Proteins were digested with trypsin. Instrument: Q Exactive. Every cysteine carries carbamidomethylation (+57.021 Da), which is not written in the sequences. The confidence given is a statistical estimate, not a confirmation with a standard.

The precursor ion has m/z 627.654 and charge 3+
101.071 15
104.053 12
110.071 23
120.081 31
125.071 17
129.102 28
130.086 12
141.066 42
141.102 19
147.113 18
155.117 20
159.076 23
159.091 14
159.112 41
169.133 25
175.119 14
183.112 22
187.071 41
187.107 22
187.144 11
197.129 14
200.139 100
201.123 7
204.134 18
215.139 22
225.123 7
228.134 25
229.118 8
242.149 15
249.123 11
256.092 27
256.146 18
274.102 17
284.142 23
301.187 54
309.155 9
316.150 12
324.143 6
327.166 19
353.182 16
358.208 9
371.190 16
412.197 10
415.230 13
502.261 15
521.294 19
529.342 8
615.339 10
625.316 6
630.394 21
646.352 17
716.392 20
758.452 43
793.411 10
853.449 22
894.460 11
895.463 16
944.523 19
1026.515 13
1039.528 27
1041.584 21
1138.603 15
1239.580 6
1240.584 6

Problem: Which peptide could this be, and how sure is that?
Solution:
  ADSVEIQVWHTLSGPNK | very strong, 99%

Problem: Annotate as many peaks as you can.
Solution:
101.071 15 Imm-Q
104.053 12 unknown
110.071 23 Imm-H
120.081 31 unknown
125.071 17 unknown
129.102 28 y1-H2O
130.086 12 y1-NH3
141.066 42 unknown
141.102 19 unknown
147.113 18 y1
155.117 20 unknown
159.076 23 a2
159.091 14 Imm-W
159.112 41 unknown
169.133 25 unknown
175.119 14 unknown
183.112 22 unknown
187.071 41 b2
187.107 22 unknown
187.144 11 unknown
197.129 14 unknown
200.139 100 unknown
201.123 7 unknown
204.134 18 unknown
215.139 22 unknown
225.123 7 unknown
228.134 25 unknown
229.118 8 unknown
242.149 15 unknown
249.123 11 unknown
256.092 27 b3-H2O
256.146 18 unknown
274.102 17 b3
284.142 23 unknown
301.187 54 unknown
309.155 9 unknown
316.150 12 internal SVE
324.143 6 unknown
327.166 19 unknown
353.182 16 internal EIQ-H2O
358.208 9 y3
371.190 16 internal EIQ
412.197 10 unknown
415.230 13 y4
502.261 15 y5
521.294 19 unknown
529.342 8 unknown
615.339 10 y6
625.316 6 y11-NH3(2+)
630.394 21 unknown
646.352 17 unknown
716.392 20 y7
758.452 43 unknown
793.411 10 unknown
853.449 22 y8
894.460 11 unknown
895.463 16 unknown
944.523 19 unknown
1026.515 13 unknown
1039.528 27 y9
1041.584 21 unknown
1138.603 15 y10
1239.580 6 unknown
1240.584 6 unknown

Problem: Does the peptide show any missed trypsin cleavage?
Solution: Missed cleavages: none.